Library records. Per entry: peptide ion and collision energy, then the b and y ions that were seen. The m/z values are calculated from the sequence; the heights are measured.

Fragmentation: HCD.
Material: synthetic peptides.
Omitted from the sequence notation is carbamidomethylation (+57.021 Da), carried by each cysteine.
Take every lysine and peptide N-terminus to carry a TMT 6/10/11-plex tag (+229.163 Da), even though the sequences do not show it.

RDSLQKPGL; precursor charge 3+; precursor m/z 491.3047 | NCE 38
286.176: 100 (y3);
593.869: 57 (b6^2);
251.153: 36 (b2^2);
415.240: 28 (b5^2);
643.434: 24 (y4);
829.473: 15 (b5);
294.669: 13 (b3^2);
501.298: 11 (b2);
701.414: 7 (b4);
971.609: 7 (y7);
189.123: 6 (y2);
351.211: 6 (b4^2);
771.493: 6 (y5);
193.639: 4 (b1^2);
132.102: 3 (y1);
588.330: 3 (b3);
670.906: 3 (b8^2);
884.577: 2 (y6)

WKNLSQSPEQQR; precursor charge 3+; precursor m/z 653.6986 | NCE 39
175.119: 100 (y1);
444.279: 95 (b3^2);
651.882: 85 (b7^2);
608.366: 74 (b6^2);
544.337: 68 (b5^2);
657.331: 65 (y5);
431.236: 60 (y3);
500.821: 59 (b4^2);
959.454: 44 (y8);
744.363: 43 (y6);
764.930: 34 (b9^2);
387.257: 33 (b2^2);
416.250: 33 (b1);
772.423: 26 (y11^2);
872.422: 22 (y7);
892.988: 22 (b11^2);
303.178: 17 (y2);
1186.581: 15 (y10);
1072.538: 13 (y9);
887.550: 11 (b3);
560.279: 10 (y4);
828.959: 10 (b10^2);
329.169: 9 (y5^2);
700.409: 4 (b8^2);
1000.634: 4 (b4);
1087.666: 4 (b5);
1215.725: 3 (b6);
1302.757: 3 (b7)

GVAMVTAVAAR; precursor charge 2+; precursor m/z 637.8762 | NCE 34
175.119: 100 (y1);
588.338: 67 (b4);
687.406: 55 (b5);
859.491: 53 (b7);
386.260: 51 (b2);
889.492: 47 (y9);
287.192: 42 (b1);
457.297: 37 (b3);
958.559: 28 (b8);
788.454: 26 (b6);
1029.596: 26 (b9);
818.455: 21 (y8);
1100.634: 16 (b10);
988.561: 11 (y10);
317.193: 10 (y3);
487.299: 10 (y5);
246.156: 8 (y2);
416.262: 7 (y4)

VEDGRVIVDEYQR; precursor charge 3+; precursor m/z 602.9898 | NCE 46
175.119: 100 (y1);
573.308: 54 (b3);
595.283: 54 (y4);
606.843: 45 (b9^2);
458.281: 35 (b2);
617.831: 31 (y10^2);
329.239: 30 (b1);
393.719: 29 (b5^2);
466.241: 29 (y3);
809.379: 22 (y6);
710.310: 19 (y5);
922.463: 17 (y7);
499.795: 13 (b7^2);
671.364: 10 (b10^2);
1021.531: 10 (y8);
630.330: 9 (b4);
303.178: 8 (y2);
443.253: 8 (b6^2);
549.329: 7 (b8^2);
675.344: 3 (y11^2)

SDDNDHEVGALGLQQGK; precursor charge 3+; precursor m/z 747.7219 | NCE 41
776.326: 100 (b5);
521.717: 59 (b7^2);
457.196: 50 (b6^2);
433.297: 28 (y2);
599.762: 27 (b9^2);
547.256: 19 (b3);
561.356: 18 (y3);
859.520: 12 (y6);
689.414: 11 (y4);
376.276: 10 (y1);
571.252: 10 (b8^2);
661.299: 10 (b4);
432.229: 8 (b2);
635.281: 7 (b10^2);
913.385: 7 (b6);
802.498: 4 (y5);
972.604: 4 (y7);
1042.427: 4 (b7);
1100.662: 4 (y9);
317.202: 2 (b1);
720.334: 1 (b12^2);
1043.641: 1 (y8);
1198.517: 1 (b9)

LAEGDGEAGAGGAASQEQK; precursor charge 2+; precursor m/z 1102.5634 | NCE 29
715.382: 100 (b5);
1489.744: 63 (y14);
543.334: 34 (b3);
901.446: 34 (b7);
343.254: 30 (b1);
1104.585: 28 (y9);
376.276: 27 (y1);
504.334: 27 (y2);
1232.643: 27 (y11);
1303.680: 27 (y12);
972.484: 24 (b8);
848.468: 23 (y5);
414.291: 22 (b2);
1100.542: 21 (b10);
919.505: 19 (y6);
1661.793: 17 (y16);
633.377: 16 (y3);
1029.505: 14 (b9);
1285.622: 14 (b13);
1356.659: 13 (b14);
1047.563: 12 (y8);
1861.873: 12 (y18);
761.435: 11 (y4);
1175.622: 11 (y10);
1157.564: 10 (b11);
1700.792: 10 (b17);
600.355: 8 (b4);
990.542: 8 (y7);
1214.585: 8 (b12);
1790.835: 7 (y17);
772.404: 6 (b6);
1443.691: 6 (b15);
1828.851: 6 (b18);
1571.750: 5 (b16);
1432.723: 4 (y13);
1604.771: 4 (y15)

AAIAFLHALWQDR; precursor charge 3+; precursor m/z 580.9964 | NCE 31
788.405: 100 (y6);
816.518: 90 (b6);
703.434: 86 (b5);
477.292: 67 (b7^2);
717.368: 62 (y5);
463.236: 60 (y7^2);
512.811: 59 (b8^2);
556.366: 55 (b4);
925.464: 45 (y7);
604.284: 40 (y4);
569.353: 20 (b9^2);
175.119: 19 (y1);
485.328: 12 (b3);
783.935: 9 (b12^2);
418.204: 8 (y3);
519.778: 6 (y8^2);
1038.548: 6 (y8);
372.244: 4 (b2);
726.422: 4 (b11^2);
290.146: 2 (y2);
301.207: 1 (b1);
628.830: 1 (y10^2);
662.392: 1 (b10^2);
720.891: 1 (y12^2);
1185.616: 1 (y9);
1256.653: 1 (y10)